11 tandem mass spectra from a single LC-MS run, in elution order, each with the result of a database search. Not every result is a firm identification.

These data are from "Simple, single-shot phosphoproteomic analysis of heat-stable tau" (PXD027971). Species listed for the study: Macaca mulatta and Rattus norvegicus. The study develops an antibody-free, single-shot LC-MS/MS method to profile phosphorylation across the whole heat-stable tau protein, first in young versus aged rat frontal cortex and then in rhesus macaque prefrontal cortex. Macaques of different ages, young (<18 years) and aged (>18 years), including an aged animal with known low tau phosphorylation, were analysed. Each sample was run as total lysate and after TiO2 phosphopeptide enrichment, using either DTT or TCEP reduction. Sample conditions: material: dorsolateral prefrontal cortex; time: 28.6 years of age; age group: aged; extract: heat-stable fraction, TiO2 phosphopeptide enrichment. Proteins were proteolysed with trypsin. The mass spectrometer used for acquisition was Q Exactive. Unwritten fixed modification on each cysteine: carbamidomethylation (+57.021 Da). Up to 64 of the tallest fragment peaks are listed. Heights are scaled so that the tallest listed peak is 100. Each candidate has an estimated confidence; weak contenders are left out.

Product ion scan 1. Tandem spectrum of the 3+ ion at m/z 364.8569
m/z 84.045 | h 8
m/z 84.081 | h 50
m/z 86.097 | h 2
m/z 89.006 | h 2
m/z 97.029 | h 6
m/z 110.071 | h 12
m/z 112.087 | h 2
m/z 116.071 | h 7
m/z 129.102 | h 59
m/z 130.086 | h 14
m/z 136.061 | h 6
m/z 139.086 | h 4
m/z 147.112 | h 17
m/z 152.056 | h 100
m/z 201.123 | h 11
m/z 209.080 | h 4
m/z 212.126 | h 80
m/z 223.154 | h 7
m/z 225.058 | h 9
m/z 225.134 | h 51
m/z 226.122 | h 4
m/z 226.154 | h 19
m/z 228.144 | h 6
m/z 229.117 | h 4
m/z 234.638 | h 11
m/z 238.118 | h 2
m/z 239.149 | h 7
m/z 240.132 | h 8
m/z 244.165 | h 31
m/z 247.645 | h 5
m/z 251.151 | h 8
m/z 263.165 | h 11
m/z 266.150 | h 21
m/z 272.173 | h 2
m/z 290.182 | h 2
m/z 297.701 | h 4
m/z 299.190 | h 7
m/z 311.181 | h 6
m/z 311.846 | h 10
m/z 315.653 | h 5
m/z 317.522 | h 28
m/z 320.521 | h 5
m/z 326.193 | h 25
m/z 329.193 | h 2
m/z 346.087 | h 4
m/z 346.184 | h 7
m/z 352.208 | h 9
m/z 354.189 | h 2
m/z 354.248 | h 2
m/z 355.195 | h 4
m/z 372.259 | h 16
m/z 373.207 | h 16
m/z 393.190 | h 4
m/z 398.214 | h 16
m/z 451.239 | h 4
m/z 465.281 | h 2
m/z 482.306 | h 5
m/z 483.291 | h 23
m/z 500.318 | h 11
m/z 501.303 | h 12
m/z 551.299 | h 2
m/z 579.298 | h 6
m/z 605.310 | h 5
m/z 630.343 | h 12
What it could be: {"RATS[+79.9663]PQKPK": "95%"}
Marked peaks: y1-18 129.102 | imm(K-17) 84.081 | y2 244.165 | y4-17 483.291 | y2-18 226.154 | y1 147.112 | y3 372.259 | b4-98 398.214 | y1-17 130.086 | y4 500.318 | imm(Q-17) 84.045 | y5^2 299.190 | b2 228.144 | b3-18 311.181 | y4-18 482.306 | b3 329.193 | imm(R-17) 112.087 | y3-18 354.248

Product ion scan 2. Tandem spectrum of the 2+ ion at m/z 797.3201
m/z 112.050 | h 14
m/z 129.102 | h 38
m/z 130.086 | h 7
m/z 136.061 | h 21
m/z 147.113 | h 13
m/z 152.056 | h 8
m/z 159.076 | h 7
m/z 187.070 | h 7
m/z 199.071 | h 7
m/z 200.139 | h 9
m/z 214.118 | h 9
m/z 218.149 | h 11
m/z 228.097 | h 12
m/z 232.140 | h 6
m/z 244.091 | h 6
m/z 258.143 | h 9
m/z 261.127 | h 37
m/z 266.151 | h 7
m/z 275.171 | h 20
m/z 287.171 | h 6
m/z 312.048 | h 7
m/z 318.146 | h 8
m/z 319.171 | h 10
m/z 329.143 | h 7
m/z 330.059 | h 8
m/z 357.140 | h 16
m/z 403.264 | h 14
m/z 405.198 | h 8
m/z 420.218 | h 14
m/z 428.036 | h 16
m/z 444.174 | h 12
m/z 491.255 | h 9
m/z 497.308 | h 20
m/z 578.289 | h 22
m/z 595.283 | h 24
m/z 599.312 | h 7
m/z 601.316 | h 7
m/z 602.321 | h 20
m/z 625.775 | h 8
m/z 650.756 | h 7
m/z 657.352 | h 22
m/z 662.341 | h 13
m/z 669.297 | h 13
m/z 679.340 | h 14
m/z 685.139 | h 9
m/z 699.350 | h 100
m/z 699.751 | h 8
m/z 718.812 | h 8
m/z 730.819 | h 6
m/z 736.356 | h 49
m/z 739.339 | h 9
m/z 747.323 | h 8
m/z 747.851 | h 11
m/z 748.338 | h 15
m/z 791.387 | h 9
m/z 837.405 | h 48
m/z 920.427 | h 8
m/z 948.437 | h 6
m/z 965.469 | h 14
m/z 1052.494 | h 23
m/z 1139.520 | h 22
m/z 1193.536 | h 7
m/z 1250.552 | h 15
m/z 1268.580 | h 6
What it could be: {"TGS[+79.9663]ESSQTGTSATSGR": "95%"}
Marked peaks: y8 736.356 | y9 837.405 | y11 1052.494 | y12 1139.520 | y6 578.289 | b4-98 357.140 | y13-18 1250.552 | prec-98^2 748.338 | y10 965.469 | y4 420.218 | y7 679.340 | y14-98^2 669.297 | b3-98 228.097 | b5-98 444.174 | y3 319.171 | y5 491.255 | y13-18^2 625.775 | b2 159.076 | y10-17 948.437 | y13 1268.580 | y2 232.140
Probably mixed in: VGGEGGSEEEGSDKGAK [z=2] - y1 147.113 | b3 214.118 | y2 218.149 | y3 275.171 | y4 403.264 | y7 662.341 | y8 791.387 | y9 920.427

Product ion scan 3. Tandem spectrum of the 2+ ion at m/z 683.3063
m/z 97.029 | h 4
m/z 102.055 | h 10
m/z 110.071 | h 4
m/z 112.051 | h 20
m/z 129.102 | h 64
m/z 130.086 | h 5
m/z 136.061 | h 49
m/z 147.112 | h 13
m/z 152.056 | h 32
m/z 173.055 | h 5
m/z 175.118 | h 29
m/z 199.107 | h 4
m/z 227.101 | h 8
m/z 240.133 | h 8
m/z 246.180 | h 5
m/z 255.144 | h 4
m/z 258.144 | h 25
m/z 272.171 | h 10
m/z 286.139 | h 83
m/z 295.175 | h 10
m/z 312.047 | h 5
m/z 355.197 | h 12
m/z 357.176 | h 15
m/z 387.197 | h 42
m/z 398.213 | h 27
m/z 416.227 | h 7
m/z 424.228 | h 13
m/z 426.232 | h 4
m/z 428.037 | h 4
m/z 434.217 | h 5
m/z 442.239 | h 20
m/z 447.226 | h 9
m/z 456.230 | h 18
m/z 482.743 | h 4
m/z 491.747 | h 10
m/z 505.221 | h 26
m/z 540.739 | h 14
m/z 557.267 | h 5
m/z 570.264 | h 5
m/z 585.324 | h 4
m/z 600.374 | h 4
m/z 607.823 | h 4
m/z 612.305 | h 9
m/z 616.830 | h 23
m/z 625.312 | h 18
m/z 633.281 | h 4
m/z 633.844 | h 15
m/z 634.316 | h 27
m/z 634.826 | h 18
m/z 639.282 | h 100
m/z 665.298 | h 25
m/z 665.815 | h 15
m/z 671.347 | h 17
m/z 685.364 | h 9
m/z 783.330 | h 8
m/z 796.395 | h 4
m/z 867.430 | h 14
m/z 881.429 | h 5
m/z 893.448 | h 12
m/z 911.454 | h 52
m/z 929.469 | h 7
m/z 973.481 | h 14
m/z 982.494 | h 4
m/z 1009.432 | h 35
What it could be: {"DGLAPEKTS[+79.9663]PDR": "90%", "DGLAPEKT[+79.9663]SPDR": "5%"}
Too few site-determining ions to place the modification firmly.
Marked peaks, assuming the first: b3 286.139 | y8-98 911.454 | y3 387.197 | y8 1009.432 | y1 175.118 | prec-98^2 634.316 | y8^2 505.221 | a3 258.144 | y8-98^2 456.230 | b4 357.176 | y9^2 540.739 | internal-PEK 355.197 | y9-98^2 491.747 | imm(E) 102.055 | y6-98 685.364 | y6 783.330 | y5-98 557.267 | b9-98 881.429 | b2 173.055 | internal-APEK 426.232 | y9-98 982.494

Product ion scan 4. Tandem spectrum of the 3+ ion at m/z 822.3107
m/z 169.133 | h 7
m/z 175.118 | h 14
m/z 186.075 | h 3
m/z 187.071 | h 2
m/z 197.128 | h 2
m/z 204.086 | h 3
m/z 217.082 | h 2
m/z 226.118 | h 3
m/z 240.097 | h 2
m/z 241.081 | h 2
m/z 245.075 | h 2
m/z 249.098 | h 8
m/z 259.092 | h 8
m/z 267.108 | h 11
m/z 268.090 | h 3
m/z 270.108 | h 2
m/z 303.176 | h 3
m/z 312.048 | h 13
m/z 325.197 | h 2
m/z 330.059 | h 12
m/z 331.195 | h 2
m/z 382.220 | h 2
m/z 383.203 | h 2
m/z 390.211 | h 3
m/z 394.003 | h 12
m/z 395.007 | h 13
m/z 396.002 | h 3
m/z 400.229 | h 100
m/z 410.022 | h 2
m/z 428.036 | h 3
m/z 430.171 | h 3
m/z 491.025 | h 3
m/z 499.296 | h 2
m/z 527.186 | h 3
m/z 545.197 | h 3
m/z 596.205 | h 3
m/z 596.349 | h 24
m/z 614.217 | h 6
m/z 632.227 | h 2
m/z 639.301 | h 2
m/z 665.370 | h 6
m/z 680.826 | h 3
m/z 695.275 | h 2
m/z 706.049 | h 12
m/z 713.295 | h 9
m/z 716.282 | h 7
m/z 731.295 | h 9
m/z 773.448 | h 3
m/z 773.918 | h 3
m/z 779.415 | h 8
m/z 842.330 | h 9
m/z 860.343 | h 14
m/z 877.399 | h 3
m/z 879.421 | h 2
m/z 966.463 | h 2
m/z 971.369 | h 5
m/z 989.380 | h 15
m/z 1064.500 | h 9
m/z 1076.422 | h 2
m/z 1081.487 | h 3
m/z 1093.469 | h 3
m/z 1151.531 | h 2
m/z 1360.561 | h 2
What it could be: {"EHYDSVEESS[+79.9663]ESENS[+79.9663]PVPQR": "75%", "EHYDSVEES[+79.9663]SESENS[+79.9663]PVPQR": "15%", "EHYDSVEESSES[+79.9663]ENS[+79.9663]PVPQR": "10%"}
Too few site-determining ions to place the modification firmly.
Marked peaks, assuming the first: y3 400.229 | y5 596.349 | b8 989.380 | y1 175.118 | b7 860.343 | b2 267.108 | b6-18 713.295 | b6 731.295 | b7-18 842.330 | y7-98 779.415 | internal-EE 259.092 | b2-18 249.098 | internal-PV-28 169.133 | y6-98 665.370 | b5-18 614.217 | b8-18 971.369 | y2 303.176 | internal-PQ 226.118 | y9 1093.469 | b4 545.197 | y7 877.399 | b4-18 527.186 | y7-98^2 390.211 | b3 430.171 | internal-EE-18 241.081 | b9 1076.422 | y4 499.296 | y3-17 383.203 | b5 632.227 | internal-PV 197.128 | y3-18 382.220 | internal-ES 217.082

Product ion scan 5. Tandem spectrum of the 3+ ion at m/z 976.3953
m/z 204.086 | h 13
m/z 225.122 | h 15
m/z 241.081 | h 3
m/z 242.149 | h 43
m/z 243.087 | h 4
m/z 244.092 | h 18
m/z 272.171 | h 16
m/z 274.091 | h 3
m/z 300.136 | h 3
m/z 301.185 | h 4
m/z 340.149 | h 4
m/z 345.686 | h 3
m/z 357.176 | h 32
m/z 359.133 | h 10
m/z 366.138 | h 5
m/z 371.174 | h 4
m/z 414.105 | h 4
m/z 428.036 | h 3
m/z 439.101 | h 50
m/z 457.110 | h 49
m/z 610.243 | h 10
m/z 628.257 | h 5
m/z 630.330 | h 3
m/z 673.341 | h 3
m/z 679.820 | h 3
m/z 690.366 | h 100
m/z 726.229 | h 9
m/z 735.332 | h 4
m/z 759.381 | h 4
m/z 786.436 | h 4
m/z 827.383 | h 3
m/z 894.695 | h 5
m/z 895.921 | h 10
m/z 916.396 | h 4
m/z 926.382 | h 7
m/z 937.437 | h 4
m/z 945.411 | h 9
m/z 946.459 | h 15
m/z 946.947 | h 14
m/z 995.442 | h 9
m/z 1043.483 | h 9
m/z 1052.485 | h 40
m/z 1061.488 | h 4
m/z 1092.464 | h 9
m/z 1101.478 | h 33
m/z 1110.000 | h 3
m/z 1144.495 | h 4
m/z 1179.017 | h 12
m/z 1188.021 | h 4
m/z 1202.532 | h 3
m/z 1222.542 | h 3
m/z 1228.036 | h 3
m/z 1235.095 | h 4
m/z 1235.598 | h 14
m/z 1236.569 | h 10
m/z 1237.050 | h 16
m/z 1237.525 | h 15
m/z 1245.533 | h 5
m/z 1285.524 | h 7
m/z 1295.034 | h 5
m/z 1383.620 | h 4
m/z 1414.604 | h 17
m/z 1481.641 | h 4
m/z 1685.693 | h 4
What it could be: {"LQDSS[+79.9663]DPDTGSEEEGSSRLS[+79.9663]PPHSPR": "35%", "LQDS[+79.9663]SDPDTGSEEEGSSRLS[+79.9663]PPHSPR": "35%"}
Too few site-determining ions to place the modification firmly.
Marked peaks, assuming the first: y6 690.366 | b2 242.149 | y20-98^2 1052.485 | y20^2 1101.478 | b3 357.176 | internal-QD 244.092 | y2 272.171 | y18-98^2 946.459 | b2-17 225.122 | y17-98^2 895.921 | y18^2 995.442 | y20-18^2 1092.464 | b6 726.229 | b6-98 628.257 | y13-17^2 735.332 | b3-17 340.149 | y7-98 759.381 | y16^2 916.396 | y12-98^2 630.330 | y6-17 673.341 | y21-98^2 1110.000 | y6^2 345.686

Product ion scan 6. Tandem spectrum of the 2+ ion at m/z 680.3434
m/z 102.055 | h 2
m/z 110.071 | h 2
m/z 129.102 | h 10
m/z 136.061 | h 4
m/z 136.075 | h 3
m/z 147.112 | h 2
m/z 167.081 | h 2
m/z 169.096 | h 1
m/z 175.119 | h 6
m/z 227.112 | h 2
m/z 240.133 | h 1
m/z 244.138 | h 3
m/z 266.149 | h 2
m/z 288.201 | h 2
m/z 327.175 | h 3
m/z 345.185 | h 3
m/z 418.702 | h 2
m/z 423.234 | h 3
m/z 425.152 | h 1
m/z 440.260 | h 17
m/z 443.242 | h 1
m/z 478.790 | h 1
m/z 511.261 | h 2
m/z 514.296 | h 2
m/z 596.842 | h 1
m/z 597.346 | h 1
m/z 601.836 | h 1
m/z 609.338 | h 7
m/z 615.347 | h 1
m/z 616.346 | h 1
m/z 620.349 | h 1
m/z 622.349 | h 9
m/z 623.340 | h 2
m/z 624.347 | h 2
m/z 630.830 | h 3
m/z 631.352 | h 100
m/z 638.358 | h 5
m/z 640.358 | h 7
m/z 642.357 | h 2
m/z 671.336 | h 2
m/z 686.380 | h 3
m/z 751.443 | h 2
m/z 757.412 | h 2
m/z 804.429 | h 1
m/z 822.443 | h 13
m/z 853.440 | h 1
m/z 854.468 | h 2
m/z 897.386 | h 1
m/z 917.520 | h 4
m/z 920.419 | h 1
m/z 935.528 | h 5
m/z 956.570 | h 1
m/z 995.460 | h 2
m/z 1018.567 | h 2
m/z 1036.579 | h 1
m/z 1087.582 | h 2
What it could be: {"SRT[+79.9663]PSLPTPPAR": "65%", "S[+79.9663]RTPSLPTPPAR": "30%"}
Too few site-determining ions to place the modification firmly.
Marked peaks, assuming the first: prec-98^2 631.352 | y4 440.260 | b8-98 822.443 | y1 175.119 | y9 935.528 | y6 638.358 | y9-18 917.520 | y4-17 423.234 | b2 244.138 | b3-98 327.175 | y7 751.443 | prec-18^2 671.336 | b2-17 227.112 | b6-98 624.347 | y10-98 1018.567 | b5-98 511.261 | b11-98 1087.582 | internal-PPA 266.149 | y6-18 620.349 | b3 425.152 | internal-PA 169.096 | b8 920.419

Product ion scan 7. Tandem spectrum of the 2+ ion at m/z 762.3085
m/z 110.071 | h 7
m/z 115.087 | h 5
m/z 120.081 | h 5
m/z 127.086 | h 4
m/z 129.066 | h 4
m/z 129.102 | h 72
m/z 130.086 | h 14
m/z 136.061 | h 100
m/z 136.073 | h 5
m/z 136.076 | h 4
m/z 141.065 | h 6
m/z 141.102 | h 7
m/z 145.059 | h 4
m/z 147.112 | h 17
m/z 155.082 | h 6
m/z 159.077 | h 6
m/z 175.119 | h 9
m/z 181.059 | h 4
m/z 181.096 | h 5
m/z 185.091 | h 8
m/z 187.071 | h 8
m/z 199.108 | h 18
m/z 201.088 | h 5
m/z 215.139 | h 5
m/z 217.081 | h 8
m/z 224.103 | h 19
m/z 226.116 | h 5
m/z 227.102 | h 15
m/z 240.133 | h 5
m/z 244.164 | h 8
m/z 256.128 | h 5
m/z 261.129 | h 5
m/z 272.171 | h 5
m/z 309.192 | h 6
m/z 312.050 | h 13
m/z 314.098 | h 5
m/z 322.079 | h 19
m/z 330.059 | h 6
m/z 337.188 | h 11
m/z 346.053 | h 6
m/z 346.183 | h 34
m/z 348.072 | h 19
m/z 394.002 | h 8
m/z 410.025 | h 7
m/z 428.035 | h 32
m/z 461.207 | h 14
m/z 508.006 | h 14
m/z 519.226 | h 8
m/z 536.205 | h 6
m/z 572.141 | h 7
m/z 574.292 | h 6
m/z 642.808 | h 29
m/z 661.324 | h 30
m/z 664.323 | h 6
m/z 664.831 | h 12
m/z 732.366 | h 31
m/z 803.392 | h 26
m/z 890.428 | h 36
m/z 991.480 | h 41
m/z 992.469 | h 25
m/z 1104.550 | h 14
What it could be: {"T[+79.9663]AS[+79.9663]LTSAASIDGNR": "99%"}
Marked peaks: y10 991.480 | y9 890.428 | y3 346.183 | y7 732.366 | y6 661.324 | y8 803.392 | b3-98 322.079 | y11 1104.550 | y4 461.207 | y1 175.119 | y5 574.292 | b2-98 155.082 | b5-98 536.205

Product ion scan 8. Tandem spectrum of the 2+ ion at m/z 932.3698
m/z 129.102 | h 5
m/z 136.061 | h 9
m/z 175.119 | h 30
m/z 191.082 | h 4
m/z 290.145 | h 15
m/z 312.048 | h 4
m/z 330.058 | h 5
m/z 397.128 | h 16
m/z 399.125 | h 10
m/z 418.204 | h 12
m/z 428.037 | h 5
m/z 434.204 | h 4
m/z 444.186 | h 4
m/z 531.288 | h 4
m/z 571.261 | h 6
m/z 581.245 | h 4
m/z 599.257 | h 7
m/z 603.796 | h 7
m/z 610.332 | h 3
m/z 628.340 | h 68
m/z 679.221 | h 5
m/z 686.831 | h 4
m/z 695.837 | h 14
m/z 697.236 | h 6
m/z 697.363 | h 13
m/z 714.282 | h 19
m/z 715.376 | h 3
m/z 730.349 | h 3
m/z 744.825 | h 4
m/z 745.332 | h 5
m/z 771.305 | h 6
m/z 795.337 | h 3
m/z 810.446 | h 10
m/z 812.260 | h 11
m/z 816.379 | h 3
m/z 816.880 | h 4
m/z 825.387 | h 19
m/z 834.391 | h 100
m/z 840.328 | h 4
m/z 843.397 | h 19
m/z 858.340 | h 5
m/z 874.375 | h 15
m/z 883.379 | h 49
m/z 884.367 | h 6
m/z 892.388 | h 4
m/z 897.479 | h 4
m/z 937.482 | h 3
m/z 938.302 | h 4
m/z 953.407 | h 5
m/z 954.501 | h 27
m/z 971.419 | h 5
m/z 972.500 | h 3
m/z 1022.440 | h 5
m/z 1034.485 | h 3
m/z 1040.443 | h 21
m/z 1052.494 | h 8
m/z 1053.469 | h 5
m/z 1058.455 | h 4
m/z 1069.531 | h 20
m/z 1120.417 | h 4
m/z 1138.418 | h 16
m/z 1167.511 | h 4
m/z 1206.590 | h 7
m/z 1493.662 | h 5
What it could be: {"[-17.0265]-QPS[+79.9663]PSHDGSLS[+79.9663]PLQDR": "99%"}
Marked peaks: y5 628.340 | prec-98^2 883.379 | y1 175.119 | y9-98 954.501 | y10-98 1069.531 | b7-98 714.282 | b11-98 1138.418 | y2 290.145 | y13-98^2 695.837 | y6-98 697.363 | y3 418.204 | b7 812.260 | y7-98 810.446 | b6-98 599.257 | y11-98^2 603.796 | y11-98 1206.590 | b8-98 771.305 | b6 697.236 | b10-98 971.419 | b6-18 679.221 | y13^2 13C 745.332 | b9-98 858.340 | b9-18 938.302 | y8-98 897.479 | y10 1167.511 | y13^2 744.825 | b2-18 191.082 | y4 531.288 | y5-18 610.332 | y6 795.337

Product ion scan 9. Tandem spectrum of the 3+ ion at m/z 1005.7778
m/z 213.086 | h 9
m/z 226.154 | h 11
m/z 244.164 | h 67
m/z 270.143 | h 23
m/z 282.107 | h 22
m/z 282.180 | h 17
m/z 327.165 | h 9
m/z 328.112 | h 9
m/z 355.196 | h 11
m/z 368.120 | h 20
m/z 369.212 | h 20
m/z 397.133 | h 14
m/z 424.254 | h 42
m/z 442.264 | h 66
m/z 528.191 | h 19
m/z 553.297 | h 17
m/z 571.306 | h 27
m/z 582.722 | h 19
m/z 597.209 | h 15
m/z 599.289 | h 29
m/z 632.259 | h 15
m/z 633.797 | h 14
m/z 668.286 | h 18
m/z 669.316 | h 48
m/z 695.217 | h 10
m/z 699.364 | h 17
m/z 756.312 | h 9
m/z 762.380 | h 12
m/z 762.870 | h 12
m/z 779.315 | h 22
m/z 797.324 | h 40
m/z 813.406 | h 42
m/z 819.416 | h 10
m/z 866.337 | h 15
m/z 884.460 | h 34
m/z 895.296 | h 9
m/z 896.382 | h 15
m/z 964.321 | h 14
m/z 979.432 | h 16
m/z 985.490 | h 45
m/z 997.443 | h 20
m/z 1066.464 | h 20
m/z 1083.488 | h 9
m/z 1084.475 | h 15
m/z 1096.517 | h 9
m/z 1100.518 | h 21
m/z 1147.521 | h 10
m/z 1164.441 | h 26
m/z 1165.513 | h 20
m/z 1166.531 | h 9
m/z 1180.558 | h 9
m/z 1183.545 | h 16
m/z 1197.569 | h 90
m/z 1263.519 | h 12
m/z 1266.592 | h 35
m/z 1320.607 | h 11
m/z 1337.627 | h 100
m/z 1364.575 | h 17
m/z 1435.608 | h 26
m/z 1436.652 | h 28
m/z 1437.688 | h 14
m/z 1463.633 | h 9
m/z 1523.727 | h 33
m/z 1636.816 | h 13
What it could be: {"SLS[+79.9663]PDDAESLSVLSVAS[+79.9663]PDTANQEPTPK": "85%", "S[+79.9663]LSPDDAESLSVLSVAS[+79.9663]PDTANQEPTPK": "15%"}
Too few site-determining ions to place the modification firmly.
Marked peaks, assuming the first: y13-98 1337.627 | y11 1197.569 | y2 244.164 | y4 442.264 | y13-98^2 669.316 | y9 985.490 | y4-18 424.254 | y7 813.406 | b8-98 797.324 | y12-98 1266.592 | y15-98 1523.727 | y11^2 599.289 | y5 571.306 | y13 1435.608 | b11-18 1164.441 | b3-98 270.143 | y10 1100.518 | b10-98 997.443 | b3 368.120 | internal-PDDAE 528.191 | b7-98 668.286 | y5-18 553.297 | y12 1364.575 | y6 699.364 | b12-98 1183.545 | b11-98 1084.475 | y12-98^2 633.797 | b9-18 964.321 | y16-98 1636.816 | b12-18 1263.519 | y2-18 226.154 | y10-17 1083.488 | b14-18 1463.633 | internal-PD 213.086 | internal-PDD 328.112 | b8 895.296

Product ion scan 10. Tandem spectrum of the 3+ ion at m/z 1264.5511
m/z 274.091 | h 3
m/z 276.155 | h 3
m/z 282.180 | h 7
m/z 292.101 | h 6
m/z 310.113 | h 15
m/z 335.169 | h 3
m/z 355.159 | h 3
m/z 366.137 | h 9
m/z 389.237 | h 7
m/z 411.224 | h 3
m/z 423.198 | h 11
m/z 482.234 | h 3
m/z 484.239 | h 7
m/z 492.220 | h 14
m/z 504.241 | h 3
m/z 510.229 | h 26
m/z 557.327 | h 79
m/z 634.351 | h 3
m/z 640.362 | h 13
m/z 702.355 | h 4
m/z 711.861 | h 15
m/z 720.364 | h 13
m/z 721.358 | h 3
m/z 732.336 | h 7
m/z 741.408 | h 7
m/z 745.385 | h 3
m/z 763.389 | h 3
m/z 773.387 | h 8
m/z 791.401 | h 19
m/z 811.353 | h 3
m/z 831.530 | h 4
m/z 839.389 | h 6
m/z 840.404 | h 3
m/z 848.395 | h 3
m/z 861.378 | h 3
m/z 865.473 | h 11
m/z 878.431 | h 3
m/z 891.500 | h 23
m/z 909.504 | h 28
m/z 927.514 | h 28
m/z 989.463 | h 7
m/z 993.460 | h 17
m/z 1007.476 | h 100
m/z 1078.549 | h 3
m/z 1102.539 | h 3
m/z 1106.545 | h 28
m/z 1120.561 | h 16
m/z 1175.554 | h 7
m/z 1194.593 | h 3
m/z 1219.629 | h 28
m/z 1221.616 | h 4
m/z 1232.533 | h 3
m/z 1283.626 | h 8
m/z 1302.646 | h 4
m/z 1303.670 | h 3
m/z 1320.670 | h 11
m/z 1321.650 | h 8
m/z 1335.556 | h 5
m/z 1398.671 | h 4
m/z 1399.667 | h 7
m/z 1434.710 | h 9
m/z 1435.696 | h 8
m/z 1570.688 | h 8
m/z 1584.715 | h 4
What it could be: {"GHDLSPLASDILTNTSGS[+79.9663]MDEGDDYLPATT[+79.9663]PALEK": "45%", "GHDLSPLASDILTNTS[+79.9663]GSMDEGDDYLPATT[+79.9663]PALEK": "35%", "GHDLSPLASDILTNT[+79.9663]SGSMDEGDDYLPATT[+79.9663]PALEK": "15%"}
Too few site-determining ions to place the modification firmly.
Marked peaks, assuming the first: y9 1007.476 | y5 557.327 | y9-98 909.504 | b12 1219.629 | b11 1106.545 | b5 510.229 | b8 791.401 | b10 993.460 | y10 1120.561 | b3 310.113 | b5-18 492.220 | y6-98 640.362 | b7 720.364 | b4 423.198 | b13 1320.670 | b14 1434.710 | y11 1283.626 | y14 1570.688 | b8-18 773.387 | internal-PLASD 484.239 | y9-18 989.463 | y7-98 741.408 | y3 389.237 | internal-PLA 282.180 | y7 839.389 | b3-18 292.101 | b7-18 702.355 | y9^2 504.241 | internal-PALE 411.224 | y10-18 1102.539 | a11 1078.549 | b9 878.431 | y2 276.155 | a5 482.234 | b17^2 840.404

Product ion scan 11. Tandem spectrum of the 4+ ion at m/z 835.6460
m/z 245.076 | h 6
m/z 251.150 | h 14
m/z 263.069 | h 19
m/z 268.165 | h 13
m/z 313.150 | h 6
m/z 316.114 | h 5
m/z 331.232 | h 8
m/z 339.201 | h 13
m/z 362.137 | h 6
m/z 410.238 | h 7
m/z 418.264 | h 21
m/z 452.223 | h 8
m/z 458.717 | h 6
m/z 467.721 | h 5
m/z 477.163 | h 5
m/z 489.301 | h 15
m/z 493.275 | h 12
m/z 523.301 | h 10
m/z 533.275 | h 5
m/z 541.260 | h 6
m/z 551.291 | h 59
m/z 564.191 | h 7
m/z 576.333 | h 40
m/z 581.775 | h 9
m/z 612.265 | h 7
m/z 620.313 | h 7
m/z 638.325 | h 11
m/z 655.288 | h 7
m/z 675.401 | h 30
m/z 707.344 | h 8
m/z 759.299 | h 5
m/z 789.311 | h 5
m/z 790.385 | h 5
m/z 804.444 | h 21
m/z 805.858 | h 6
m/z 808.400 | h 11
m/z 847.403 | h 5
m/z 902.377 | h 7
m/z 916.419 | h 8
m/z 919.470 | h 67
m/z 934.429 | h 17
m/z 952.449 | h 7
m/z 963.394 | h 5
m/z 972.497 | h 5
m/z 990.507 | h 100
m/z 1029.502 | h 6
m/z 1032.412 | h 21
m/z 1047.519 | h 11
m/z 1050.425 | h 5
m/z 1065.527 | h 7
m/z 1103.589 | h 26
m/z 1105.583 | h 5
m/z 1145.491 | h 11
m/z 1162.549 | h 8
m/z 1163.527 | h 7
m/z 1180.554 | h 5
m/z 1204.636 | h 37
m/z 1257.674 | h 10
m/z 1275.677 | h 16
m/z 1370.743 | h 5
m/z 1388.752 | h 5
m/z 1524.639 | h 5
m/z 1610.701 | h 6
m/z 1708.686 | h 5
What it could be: {"HLSNVSS[+79.9663]TGSIDM[+15.9949]VDSPQLATLADEVSASLAK": "70%", "HLSNVSST[+79.9663]GSIDM[+15.9949]VDSPQLATLADEVSASLAK": "20%", "HLSNVS[+79.9663]STGSIDM[+15.9949]VDSPQLATLADEVSASLAK": "5%"}
Too few site-determining ions to place the modification firmly.
Marked peaks, assuming the first: y10 990.507 | y9 919.470 | b5 551.291 | y6 576.333 | y12 1204.636 | y7 675.401 | y11 1103.589 | y4 418.264 | y8 804.444 | b10-18 1032.412 | internal-DM[+15.9949] 263.069 | y13 1275.677 | y5 489.301 | b2 251.150 | internal-PQL 339.201 | b8-98 808.400 | b11-18 1145.491 | b6 638.325 | y13-18 1257.674 | a5 523.301 | b7-98 707.344 | b4 452.223 | y3 331.232 | b6-18 620.313 | b10-98 952.449 | b11-98 1065.527 | internal-PQLA 410.238 | internal-SPQ 313.150 | internal-DE 245.076 | internal-DM[+15.9949]V 362.137 | b10 1050.425 | y10-18 972.497 | y14 1388.752 | internal-DM[+15.9949]VD 477.163 | b12-98 1180.554 | b14 1524.639 | y14-18 1370.743 | b9 963.394 | b16-18 1708.686 | internal-ADE 316.114